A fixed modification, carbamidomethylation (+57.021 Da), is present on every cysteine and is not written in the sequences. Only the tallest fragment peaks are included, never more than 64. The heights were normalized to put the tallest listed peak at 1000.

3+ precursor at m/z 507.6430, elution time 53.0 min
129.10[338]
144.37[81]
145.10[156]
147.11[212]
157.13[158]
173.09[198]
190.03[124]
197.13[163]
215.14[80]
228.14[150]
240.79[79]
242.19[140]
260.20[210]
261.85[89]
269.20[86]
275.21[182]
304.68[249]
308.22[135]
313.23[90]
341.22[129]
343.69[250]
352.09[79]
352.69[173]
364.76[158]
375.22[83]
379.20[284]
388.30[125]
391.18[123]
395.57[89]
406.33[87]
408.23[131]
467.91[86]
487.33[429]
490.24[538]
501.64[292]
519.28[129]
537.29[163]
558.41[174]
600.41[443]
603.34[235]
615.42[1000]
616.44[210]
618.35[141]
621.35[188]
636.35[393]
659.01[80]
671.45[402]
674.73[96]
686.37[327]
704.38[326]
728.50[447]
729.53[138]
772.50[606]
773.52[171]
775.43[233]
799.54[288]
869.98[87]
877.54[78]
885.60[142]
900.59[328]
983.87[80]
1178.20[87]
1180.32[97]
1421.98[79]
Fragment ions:
mz,ion
615.42,y6
490.24,b5-H2O
728.50,y7
129.10,y1-H2O
900.59,y9
704.38,b7-H2O
501.64,parent-H2O 3+
799.54,y8
603.34,b6-H2O
147.11,y1
621.35,b6
275.21,y2
558.41,y5
352.69,b7-H2O 2+
364.76,y7 2+
228.14,internal-LGG
308.22,y6 2+
341.22,internal-LGGI
388.30,y3
391.18,b4-H2O
Interpretation: [Acetyl]-HGATVLTALGGILKK
Match probability: 99%
Next best: none found
Elemental formula: C69H121N19O19 | Calculated monoisotopic mass: 1519.9086 Da | Precursor mass error: -0.9 ppm | Bond coverage: 8 of 14 | Protein: Myoglobin (MB, P02144) | Protein positions: 65-79 | Organism: Homo sapiens | Observed mass: 1519.907 Da | Residues the ladder does not order: H1-L6, G11-I12

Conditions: The analysed material came from Homo sapiens. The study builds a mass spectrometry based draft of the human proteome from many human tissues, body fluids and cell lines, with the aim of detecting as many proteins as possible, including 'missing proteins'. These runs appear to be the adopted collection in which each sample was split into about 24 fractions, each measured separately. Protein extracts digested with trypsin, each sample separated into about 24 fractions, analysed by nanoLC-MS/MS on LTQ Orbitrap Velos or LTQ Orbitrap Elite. Enzyme: trypsin. Acquired with HCD fragmentation.